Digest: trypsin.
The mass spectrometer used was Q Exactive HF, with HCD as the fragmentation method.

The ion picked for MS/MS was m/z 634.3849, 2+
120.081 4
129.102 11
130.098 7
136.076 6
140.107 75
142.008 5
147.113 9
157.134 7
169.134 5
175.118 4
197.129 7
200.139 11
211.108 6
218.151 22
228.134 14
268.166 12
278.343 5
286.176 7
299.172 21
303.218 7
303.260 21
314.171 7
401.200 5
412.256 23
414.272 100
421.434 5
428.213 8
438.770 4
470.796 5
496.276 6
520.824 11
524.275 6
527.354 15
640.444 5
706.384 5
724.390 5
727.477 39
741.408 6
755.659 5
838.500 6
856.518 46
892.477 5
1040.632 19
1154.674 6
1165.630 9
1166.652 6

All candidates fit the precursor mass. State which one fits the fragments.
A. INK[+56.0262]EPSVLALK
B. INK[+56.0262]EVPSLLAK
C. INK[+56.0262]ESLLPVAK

C fits best.

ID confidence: probable, 90%
Peaks accounted for: 414.272: y4, 856.518: y8, 727.477: y7, 412.256: b3, 218.151: y2, 299.172: internal NK[+56.0262], 1040.632: y9, 527.354: y5, 228.134: b2, 268.166: internal PVA, 200.139: a2, 520.824: y9^2, 129.102: y1-H2O, 147.113: y1, 428.213: internal NK[+56.0262]E, 197.129: internal PV, 314.171: internal K[+56.0262]E, 286.176: internal K[+56.0262]E-CO, 524.275: b4-NH3, 838.500: y8-H2O, 1154.674: y10, 741.408: b6, 211.108: b2-NH3, 169.134: internal PV-CO, 640.444: y6, 724.390: b6-NH3, 401.200: internal K[+56.0262]ES